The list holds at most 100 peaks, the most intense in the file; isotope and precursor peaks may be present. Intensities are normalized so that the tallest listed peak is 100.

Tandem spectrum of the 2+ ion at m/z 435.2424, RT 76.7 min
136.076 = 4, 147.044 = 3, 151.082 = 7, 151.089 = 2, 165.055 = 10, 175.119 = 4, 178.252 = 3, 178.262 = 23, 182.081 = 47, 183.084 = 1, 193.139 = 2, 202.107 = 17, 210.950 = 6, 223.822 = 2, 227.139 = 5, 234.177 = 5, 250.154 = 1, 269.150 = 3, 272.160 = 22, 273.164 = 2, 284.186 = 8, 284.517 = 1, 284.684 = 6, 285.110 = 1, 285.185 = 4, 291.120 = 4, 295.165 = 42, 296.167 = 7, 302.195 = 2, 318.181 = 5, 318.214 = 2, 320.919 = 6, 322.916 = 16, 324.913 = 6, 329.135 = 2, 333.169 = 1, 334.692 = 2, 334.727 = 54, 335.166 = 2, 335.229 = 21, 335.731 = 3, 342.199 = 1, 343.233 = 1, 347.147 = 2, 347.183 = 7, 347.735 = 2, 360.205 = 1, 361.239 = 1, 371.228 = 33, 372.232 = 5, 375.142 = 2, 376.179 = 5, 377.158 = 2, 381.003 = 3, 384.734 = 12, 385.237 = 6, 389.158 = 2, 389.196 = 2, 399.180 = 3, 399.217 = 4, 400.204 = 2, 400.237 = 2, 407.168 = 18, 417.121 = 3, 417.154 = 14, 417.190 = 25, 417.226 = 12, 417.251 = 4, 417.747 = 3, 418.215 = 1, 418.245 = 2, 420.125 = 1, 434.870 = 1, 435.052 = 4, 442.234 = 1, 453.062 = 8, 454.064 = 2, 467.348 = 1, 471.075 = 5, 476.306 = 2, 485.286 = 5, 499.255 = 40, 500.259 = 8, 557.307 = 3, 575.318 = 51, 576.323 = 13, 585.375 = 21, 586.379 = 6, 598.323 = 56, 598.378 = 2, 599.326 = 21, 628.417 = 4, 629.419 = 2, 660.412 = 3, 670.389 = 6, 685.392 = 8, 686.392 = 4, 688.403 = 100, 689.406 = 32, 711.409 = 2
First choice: SAIVGFIY 99%
Precursor error: +0.9 ppm; Share of listed intensity explained: 53%; Cleavages seen: 6 of 7; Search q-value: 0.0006; Organism: Homo sapiens; Measured neutral mass: 868.470 Da; Residues the ladder does not order: S1-A2
Peak assignments: Y immonium = 136.08, y1 = 182.08, y1 M+1 = 183.08, b3 = 272.16, b3 M+1 = 273.16, y2 = 295.17, y2 M+1 = 296.17, int(GFI) = 318.18, a4 = 343.23, b4 = 371.23, b4 M+1 = 372.23, int(IVGF) = 417.25, y3 = 442.23, y4 = 499.26, y4 M+1 = 500.26, b6-H2O = 557.31, b6 = 575.32, b6 M+1 = 576.32, y5 = 598.32, y5 M+1 = 599.33, a7 = 660.41, b7-H2O = 670.39, b7 = 688.40, b7 M+1 = 689.41, y6 = 711.41

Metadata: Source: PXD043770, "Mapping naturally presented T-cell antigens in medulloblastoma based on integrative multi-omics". The sample originates from Homo sapiens. The sample: material: brain tumor tissue; clinical group: medulloblastoma; extract: HLA class I immunoprecipitation (W6/32). The peptides were analyzed without enzymatic digestion. Fragmentation by CID; spectra measured on Orbitrap Fusion Lumos.